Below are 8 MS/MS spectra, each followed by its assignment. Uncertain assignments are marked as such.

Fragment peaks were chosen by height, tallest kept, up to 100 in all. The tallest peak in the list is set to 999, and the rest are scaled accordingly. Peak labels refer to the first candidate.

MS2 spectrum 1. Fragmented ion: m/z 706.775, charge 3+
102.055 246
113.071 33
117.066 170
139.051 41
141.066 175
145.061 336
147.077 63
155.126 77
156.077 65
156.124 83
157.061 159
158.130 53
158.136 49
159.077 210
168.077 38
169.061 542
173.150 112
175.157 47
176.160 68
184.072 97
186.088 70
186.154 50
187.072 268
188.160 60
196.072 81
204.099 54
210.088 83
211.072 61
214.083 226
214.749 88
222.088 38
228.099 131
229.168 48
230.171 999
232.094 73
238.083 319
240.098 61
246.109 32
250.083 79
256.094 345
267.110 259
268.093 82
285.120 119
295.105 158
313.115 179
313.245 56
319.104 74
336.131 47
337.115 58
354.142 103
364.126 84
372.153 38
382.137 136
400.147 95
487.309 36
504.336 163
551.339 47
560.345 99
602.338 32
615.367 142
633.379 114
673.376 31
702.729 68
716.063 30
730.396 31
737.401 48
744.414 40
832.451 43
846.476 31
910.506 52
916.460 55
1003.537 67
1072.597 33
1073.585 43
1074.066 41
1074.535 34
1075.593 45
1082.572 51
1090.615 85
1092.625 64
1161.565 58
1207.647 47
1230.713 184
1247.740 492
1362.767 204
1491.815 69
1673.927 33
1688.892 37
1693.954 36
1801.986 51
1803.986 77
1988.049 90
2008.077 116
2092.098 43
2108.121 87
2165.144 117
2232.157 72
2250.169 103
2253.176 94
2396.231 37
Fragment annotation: nothing assigned
Ranking: no confident match
Precursor neutral mass: 2117.303 Da

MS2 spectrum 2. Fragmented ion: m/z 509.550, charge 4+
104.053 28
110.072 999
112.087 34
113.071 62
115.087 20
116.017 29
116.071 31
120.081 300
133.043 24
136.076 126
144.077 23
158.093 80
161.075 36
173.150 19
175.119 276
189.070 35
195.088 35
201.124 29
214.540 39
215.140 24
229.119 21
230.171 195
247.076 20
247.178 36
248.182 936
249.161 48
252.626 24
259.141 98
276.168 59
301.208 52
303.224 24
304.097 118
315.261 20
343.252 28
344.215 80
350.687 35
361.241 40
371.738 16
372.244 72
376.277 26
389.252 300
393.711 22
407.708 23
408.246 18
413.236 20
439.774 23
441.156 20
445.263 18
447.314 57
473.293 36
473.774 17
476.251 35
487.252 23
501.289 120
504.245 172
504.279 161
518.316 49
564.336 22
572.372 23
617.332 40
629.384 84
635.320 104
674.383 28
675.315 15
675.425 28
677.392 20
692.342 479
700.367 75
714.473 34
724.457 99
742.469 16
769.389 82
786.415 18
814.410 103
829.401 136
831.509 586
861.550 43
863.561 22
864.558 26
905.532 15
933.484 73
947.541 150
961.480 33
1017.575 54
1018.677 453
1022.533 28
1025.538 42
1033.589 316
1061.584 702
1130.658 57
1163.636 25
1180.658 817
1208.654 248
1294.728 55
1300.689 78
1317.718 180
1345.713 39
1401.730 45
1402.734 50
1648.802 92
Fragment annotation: 175.119 (y1); 831.509 (y5); 473.774 (y6^2); 1017.575 (y7); 1130.658 (y8); 629.384 (b4); 742.469 (b5); 371.738 (b5^2); 905.532 (b6); 158.093 (y1-NH3); 724.457 (b5-H2O); 115.087 (a2); 714.473 (a5); 104.053 (imm. M); 112.087 (imm. R-NH3); 136.076 (imm. Y); 230.171 (whole tag)
Ranking:
  AAEK[TMT6plex]LYLADPMK[TMT6plex]AR [0.90]
PTMs: a TMT 6/10/11-plex tag on K4 and a TMT 6/10/11-plex tag on K12
Molecular formula: C86[13C]8H157N21[15N]2O24S
Taxon: Homo sapiens
Precursor neutral mass: 2034.171 Da
Residues the ladder does not order: A1-K4, P10-A13

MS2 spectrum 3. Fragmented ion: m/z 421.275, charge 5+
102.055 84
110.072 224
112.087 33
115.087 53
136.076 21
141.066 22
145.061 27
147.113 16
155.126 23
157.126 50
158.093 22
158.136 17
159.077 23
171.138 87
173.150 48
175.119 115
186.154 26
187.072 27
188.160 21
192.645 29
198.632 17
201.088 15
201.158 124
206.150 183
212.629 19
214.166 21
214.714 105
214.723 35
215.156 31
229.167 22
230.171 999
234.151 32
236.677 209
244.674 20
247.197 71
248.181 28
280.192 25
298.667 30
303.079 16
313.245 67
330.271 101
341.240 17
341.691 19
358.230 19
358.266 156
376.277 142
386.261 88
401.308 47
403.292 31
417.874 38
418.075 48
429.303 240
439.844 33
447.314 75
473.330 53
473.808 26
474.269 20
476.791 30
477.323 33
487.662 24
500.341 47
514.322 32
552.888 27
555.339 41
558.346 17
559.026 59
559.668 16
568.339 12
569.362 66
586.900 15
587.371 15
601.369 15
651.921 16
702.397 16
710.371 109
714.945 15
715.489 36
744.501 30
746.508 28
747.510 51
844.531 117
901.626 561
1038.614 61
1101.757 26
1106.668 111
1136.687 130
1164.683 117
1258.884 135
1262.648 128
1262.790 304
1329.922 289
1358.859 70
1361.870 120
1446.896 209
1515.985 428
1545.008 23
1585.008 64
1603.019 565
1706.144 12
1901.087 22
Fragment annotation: 376.277 (y1); 447.314 (y2); 901.626 (y4); 1258.884 (y5); 1329.922 (y6); 1515.985 (y8); 1603.019 (y9); 358.266 (b1); 429.303 (b2); 215.156 (b2^2); 500.341 (b3); 587.371 (b4); 601.369 (b8^2); 1585.008 (y9-H2O); 206.150 (b2-H2O^2); 569.362 (b4-H2O); 330.271 (a1); 401.308 (a2); 417.874 (parent-NH3^5); 558.346 (internal EAK[TMT6plex]); 102.055 (imm. E); 230.171 (whole tag); 418.075 (parent-NH3^5 M+1)
Ranking:
  [TMT6plex]-KAASGEAK[TMT6plex]PK[TMT6plex]AK[TMT6plex] [0.90]
PTMs: a TMT 6/10/11-plex tag on the N-terminus, a TMT 6/10/11-plex tag on K8, a TMT 6/10/11-plex tag on K10 and a TMT 6/10/11-plex tag on K12
Molecular formula: C83[13C]16H172N20[15N]4O24
Precursor neutral mass: 2101.339 Da
Residues the ladder does not order: G5-E6, P9-K10

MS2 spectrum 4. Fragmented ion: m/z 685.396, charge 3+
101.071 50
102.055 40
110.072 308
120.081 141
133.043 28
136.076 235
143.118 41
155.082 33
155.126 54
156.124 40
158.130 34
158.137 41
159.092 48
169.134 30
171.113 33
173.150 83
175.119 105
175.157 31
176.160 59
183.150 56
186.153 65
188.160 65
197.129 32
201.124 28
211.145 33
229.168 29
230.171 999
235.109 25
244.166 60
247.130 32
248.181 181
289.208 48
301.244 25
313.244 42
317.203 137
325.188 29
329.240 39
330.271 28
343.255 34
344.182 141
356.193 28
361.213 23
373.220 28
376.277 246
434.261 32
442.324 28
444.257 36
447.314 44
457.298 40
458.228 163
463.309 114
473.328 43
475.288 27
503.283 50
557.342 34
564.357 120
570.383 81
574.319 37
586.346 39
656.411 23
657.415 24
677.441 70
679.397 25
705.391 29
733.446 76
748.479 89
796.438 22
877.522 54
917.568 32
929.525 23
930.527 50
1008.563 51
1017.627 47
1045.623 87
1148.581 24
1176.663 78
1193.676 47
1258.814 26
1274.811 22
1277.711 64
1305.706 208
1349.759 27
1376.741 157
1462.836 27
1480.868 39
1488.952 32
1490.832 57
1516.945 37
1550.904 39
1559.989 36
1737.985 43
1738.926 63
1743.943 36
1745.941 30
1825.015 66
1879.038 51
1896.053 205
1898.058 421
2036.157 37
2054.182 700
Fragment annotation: 376.277 (y1); 463.309 (y2); 564.357 (y3); 677.441 (y4); 748.479 (y5); 877.522 (y6); 1008.563 (y7); 1550.904 (y10); 317.203 (b1); 503.283 (b2); 574.319 (b3); 1045.623 (b5); 1176.663 (b6); 1305.706 (b7); 1376.741 (b8); 1462.836 (y9-NH3); 289.208 (a1); 475.288 (a2); 1017.627 (a5); 1277.711 (a7); 102.055 (imm. E); 159.092 (imm. W); 230.171 (whole tag)
Ranking:
  [TMT6plex]-SWANK[TMT6plex]MEALTSK[TMT6plex] as its M+1 isotope [0.99]
PTMs: a TMT 6/10/11-plex tag on the N-terminus, a TMT 6/10/11-plex tag on K5 and a TMT 6/10/11-plex tag on K12
Molecular formula: C83[13C]12H156N19[15N]3O25S
Taxon: Homo sapiens
Precursor neutral mass: 2053.166 Da (M+1 peak)
Residues the ladder does not order: N4-K5

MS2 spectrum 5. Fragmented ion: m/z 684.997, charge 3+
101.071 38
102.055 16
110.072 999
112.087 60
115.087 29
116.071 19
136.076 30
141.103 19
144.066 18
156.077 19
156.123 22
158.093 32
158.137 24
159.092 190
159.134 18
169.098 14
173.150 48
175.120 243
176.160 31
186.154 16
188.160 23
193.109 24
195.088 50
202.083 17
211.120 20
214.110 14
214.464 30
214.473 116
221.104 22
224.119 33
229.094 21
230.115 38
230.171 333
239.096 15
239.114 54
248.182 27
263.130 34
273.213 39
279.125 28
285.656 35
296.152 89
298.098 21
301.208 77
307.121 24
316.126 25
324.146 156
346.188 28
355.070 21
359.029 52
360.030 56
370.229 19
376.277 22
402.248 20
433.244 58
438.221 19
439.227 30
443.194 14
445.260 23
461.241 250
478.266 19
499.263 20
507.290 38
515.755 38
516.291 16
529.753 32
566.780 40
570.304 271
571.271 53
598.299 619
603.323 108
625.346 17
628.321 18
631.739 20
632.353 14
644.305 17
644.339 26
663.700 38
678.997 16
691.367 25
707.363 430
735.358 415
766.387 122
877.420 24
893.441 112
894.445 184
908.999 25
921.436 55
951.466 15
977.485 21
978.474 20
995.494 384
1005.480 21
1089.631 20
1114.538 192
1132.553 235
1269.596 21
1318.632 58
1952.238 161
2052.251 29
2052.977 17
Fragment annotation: 175.120 (y1); 402.248 (y3); 516.291 (y4); 603.323 (y5); 766.387 (y6); 894.445 (y7); 995.494 (y8); 1132.553 (y9); 566.780 (y9^2); 1318.632 (y10); 301.208 (b1); 461.241 (b2); 598.299 (b3); 735.358 (b4); 921.436 (b5); 529.753 (b6^2); 644.305 (b8^2); 158.093 (y1-NH3); 499.263 (y4-NH3); 877.420 (y7-NH3); 977.485 (y8-H2O); 978.474 (y8-NH3); 1114.538 (y9-H2O); 571.271 (b7-H2O^2); 1269.596 (b8-H2O); 273.213 (a1); 433.244 (a2); 570.304 (a3); 707.363 (a4); 893.441 (a5); 678.997 (parent-H2O^3); 2052.977 (parent); 202.083 (internal SN); 211.120 (internal HT-CO); 221.104 (internal HT-H2O); 229.094 (internal NN); 230.115 (internal TQ); 239.114 (internal HT); 296.152 (internal HW-CO); 298.098 (internal C[Carbamidomethyl]H); 316.126 (internal SNN); 324.146 (internal HW); 101.071 (imm. Q); 110.072 (imm. H); 112.087 (imm. R-NH3); 136.076 (imm. Y); 159.092 (imm. W); 230.171 (whole tag)
Ranking:
  [TMT6plex]-AC[Carbamidomethyl]HHWHTQYSNNIR [0.99]
PTMs: a TMT 6/10/11-plex tag on the N-terminus and carbamidomethylation on C2
Molecular formula: C86[13C]4H130N29[15N]O24S
Taxon: Homo sapiens
Precursor neutral mass: 2051.969 Da
Residues the ladder does not order: N12-I13

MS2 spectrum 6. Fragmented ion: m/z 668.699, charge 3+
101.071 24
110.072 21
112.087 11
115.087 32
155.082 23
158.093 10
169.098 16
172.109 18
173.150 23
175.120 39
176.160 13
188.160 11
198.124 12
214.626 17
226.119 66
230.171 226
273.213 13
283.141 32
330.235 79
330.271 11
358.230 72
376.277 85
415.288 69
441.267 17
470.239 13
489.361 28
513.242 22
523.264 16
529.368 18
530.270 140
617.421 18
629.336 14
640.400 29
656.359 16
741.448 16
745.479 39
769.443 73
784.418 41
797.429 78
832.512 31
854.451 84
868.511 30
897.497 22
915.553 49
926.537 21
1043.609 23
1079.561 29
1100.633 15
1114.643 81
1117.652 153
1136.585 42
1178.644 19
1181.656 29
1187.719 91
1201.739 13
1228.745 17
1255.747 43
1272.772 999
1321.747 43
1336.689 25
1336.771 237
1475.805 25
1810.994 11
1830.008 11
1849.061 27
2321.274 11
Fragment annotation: 175.120 (y1); 530.270 (y6); 629.336 (y7); 797.429 (y9); 854.451 (y10); 1079.561 (y12); 1136.585 (y13); 415.288 (b2); 640.400 (b4); 769.443 (b5); 868.511 (b6); 158.093 (y1-NH3); 513.242 (y6-NH3); 330.271 (a1); 741.448 (a5); 101.071 (imm. Q); 112.087 (imm. R-NH3); 230.171 (whole tag)
Ranking:
  K[TMT6plex]GPQEVGPQGPAVPSGGGR [0.90]
  [TMT6plex]-KGPQEVGPQGPAVPSGGGR [0.10]
Positional isomers that this scan does not fully resolve.
PTMs: a TMT 6/10/11-plex tag on K1
Molecular formula: C83[13C]4H143N26[15N]O27
Taxon: Homo sapiens
Precursor neutral mass: 2003.075 Da
Residues the ladder does not order: K1-G2, P3-Q4, P8-Q9, P11-A12, P14-G18

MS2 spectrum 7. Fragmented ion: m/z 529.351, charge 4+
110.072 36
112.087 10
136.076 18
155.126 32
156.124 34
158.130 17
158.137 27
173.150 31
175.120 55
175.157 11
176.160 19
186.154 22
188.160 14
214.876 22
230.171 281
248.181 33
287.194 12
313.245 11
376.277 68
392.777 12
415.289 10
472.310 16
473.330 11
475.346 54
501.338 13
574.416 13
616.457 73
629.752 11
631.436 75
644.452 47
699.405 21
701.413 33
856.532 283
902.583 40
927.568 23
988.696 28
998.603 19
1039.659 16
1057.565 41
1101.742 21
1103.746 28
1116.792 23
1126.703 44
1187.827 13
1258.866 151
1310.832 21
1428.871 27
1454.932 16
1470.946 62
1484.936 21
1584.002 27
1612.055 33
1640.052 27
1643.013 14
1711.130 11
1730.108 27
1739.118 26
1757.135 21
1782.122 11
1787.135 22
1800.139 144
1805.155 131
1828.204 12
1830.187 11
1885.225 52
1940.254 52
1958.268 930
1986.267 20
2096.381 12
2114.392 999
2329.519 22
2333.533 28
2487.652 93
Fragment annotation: 376.277 (y1); 475.346 (y2); 574.416 (y3); 631.436 (y4); 988.696 (y5); 415.289 (b2); 1126.703 (b7); 1640.052 (b10); 1739.118 (b11); 1612.055 (a10); 1711.130 (a11); 2114.392 (parent); 230.171 (whole tag)
Ranking:
  GK[TMT6plex]PDAAK[TMT6plex]K[TMT6plex]GVVK[TMT6plex] [0.90]
PTMs: a TMT 6/10/11-plex tag on K2, a TMT 6/10/11-plex tag on K7, a TMT 6/10/11-plex tag on K8 and a TMT 6/10/11-plex tag on K12
Molecular formula: C85[13C]16H176N20[15N]4O23
Taxon: Homo sapiens
Precursor neutral mass: 2113.375 Da
Residues the ladder does not order: G1-K2, P3-K7

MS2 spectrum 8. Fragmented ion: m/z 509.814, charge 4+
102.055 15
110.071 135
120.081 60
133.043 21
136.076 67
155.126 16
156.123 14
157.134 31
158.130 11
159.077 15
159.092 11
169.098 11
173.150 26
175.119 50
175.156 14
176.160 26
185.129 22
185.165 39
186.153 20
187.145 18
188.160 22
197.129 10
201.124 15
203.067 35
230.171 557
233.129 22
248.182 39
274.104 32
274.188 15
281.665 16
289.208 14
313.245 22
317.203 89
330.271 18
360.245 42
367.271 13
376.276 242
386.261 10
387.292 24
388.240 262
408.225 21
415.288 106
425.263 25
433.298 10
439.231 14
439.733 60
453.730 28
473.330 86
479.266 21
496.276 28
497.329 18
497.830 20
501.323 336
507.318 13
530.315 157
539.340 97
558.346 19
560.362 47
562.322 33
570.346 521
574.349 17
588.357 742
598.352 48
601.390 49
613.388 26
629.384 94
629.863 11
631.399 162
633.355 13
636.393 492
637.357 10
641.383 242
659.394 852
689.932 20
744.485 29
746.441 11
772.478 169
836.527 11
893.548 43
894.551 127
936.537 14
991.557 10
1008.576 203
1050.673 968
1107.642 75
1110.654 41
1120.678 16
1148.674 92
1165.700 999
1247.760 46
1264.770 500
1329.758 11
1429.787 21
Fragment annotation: 376.276 (y1); 539.340 (y2); 636.393 (y3); 497.329 (y4^2); 1050.673 (y5); 1165.700 (y6); 1264.770 (y7); 317.203 (b1); 388.240 (b2); 501.323 (b3); 588.357 (b4); 659.394 (b5); 772.478 (b6); 1148.674 (y6-NH3); 570.346 (b4-H2O); 641.383 (b5-H2O); 289.208 (a1); 360.245 (a2); 473.330 (a3); 560.362 (a4); 631.399 (a5); 744.485 (a6); 157.134 (internal AL-CO); 159.077 (internal SA); 185.129 (internal AL); 201.124 (internal LS); 387.292 (internal GK[TMT6plex]-CO); 415.288 (internal GK[TMT6plex]); 530.315 (internal N[Deamidated]GK[TMT6plex]); 629.384 (internal VN[Deamidated]GK[TMT6plex]); 136.076 (imm. Y); 230.171 (whole tag); 497.830 (y4^2 M+1)
Ranking:
  [TMT6plex]-SALSAIVN[Deamidated]GK[TMT6plex]PYK[TMT6plex] [0.90]
PTMs: a TMT 6/10/11-plex tag on the N-terminus, deamidation on N8, a TMT 6/10/11-plex tag on K10 and a TMT 6/10/11-plex tag on K13
Molecular formula: C85[13C]12H161N18[15N]3O25
Taxon: Homo sapiens
Precursor neutral mass: 2035.227 Da
Residues the ladder does not order: none

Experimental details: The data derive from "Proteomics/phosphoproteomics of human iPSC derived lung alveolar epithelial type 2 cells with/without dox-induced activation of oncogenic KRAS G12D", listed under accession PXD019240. Species sampled: Homo sapiens. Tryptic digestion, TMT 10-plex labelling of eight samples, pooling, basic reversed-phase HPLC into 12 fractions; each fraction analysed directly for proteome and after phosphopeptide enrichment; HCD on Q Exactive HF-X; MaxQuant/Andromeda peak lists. Peptides were produced with trypsin as the protease. MS/MS acquired on Q Exactive HF-X. Multiply charged fragments may be listed at their singly charged m/z, since the data were charge-deconvoluted.